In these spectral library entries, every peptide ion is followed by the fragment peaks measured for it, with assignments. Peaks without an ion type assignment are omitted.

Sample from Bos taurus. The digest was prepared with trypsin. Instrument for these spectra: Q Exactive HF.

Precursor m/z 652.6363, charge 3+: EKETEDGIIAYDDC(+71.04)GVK
[136.076, 656] [imm(Y)], [147.113, 331] [y(1)+], [258.144, 151] [b(2)+], [369.176, 173] [b(3)-H2O+], [477.247, 346] [y(4)+]
[592.282, 272] [y(5)+], [707.302, 524] [y(6)+], [870.368, 999] [y(7)+], [902.408, 320] [b(8)+], [941.409, 928] [y(8)+]
[1054.498, 314] [y(9)+]
Estimated probability: 99%